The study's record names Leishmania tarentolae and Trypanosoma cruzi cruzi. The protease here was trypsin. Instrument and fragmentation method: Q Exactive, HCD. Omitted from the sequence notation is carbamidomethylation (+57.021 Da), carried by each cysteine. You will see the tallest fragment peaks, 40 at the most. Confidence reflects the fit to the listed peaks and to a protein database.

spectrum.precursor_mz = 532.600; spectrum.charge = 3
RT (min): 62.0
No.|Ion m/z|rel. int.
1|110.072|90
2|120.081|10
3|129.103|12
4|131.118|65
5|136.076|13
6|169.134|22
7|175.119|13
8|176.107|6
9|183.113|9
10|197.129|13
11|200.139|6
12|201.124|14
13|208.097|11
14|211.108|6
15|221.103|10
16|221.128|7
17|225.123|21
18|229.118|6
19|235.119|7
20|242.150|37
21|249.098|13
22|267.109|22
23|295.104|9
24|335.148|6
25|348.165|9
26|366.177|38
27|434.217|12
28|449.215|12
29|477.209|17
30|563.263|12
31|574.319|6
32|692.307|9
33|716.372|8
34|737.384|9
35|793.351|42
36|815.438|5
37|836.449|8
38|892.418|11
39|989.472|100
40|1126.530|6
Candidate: LQVEHPVTEEVCR
Match confidence: 0.99
Competing matches: none found
PTMs: only the fixed ones
Formula: C67H110N20O23S
Calculated monoisotopic mass: 1594.7773 Da
Backbone bonds with an ion: 10 of 12
Protein: Methylcrotonoyl-coa carboxylase biotinylated subunitprotein-like protein (LtaPh_3136200, A0A640KPA4)
Position in protein: 350-362
Protein's organism: Leishmania tarentolae
Neutral mass: 1594.778 Da
Peak identities: immonium H at 110.072 | int(PV-CO) at 169.134 | y1 at 175.119 | int(VT-H2O) at 183.113 | int(PV) at 197.129 | int(VT) at 201.124 | int(VE-H2O) at 211.108 | b2-NH3 at 225.123 | int(VE) at 229.118 | int(HP) at 235.119 | b2 at 242.150 | int(EH-H2O) at 249.098 | int(EH) at 267.109 | y2 at 335.148 | int(VEH-H2O) at 348.165 | int(VEH) at 366.177 | y3 at 434.217 | y4 at 563.263 | y5 at 692.307 | y6 at 793.351 | y7 at 892.418 | y8 at 989.472 | y9 at 1126.530